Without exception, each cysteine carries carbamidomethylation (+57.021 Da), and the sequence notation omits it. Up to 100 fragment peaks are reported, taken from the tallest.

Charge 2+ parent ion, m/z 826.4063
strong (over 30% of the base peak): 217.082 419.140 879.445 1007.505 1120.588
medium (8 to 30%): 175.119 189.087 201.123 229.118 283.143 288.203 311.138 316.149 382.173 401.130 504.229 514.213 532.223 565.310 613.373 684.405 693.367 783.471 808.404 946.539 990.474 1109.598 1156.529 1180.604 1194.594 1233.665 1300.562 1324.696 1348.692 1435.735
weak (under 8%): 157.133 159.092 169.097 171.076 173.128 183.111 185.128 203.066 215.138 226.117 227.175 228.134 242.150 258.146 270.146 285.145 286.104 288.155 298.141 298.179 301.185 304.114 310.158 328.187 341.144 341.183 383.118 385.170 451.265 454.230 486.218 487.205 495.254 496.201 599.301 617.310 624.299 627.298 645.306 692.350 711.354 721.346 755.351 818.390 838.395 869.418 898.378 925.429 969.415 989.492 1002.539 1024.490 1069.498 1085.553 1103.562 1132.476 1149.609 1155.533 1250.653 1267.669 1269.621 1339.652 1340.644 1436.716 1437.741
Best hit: SESDIIQWQNYIR
Conf.: 0.99
Could also be: none found
PTMs: none | Formula: C73H110N20O24 | Error: -1.3 ppm | Explained intensity: 58% | Cleavages seen: 11 of 12 | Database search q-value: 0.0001
Peaks accounted for:
159.092  immonium W
175.119  y1
189.087  a2
203.066  internal SD
217.082  b2
227.175  internal II
242.150  internal IQ
286.104  b3-H2O
288.203  y2
298.141  internal SDI-H2O
304.114  b3
316.149  internal SDI
401.130  b4-H2O
419.140  b4
451.265  y3
504.229  a5
514.213  b5-H2O
532.223  b5
565.310  y4
617.310  a6
627.298  b6-H2O
645.306  b6
693.367  y5
755.351  b7-H2O
879.445  y6
990.474  y7-NH3
1007.505  y7
1069.498  b9-H2O
1103.562  y8-NH3
1120.588  y8
1233.665  y9
1348.692  y10
1435.735  y11
Looks chimeric with: DIVGSAYYVAPEVLR, 2+, precursor 826.44. Ions: b2 229.118, b3 328.187, y6 684.405, y7 783.471, y8 946.539, y9 1109.598, y11 1267.669, y12 1324.696

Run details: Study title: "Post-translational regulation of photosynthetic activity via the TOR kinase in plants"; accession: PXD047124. The sample was taken from Nicotiana benthamiana. Sample conditions: material: leaf; treatment: biotin labelling; extract: streptavidin enrichment of biotinylated proteins. Peptides were produced with trypsin as the protease. Mass spectrometer: Q Exactive. Fragmentation method: HCD.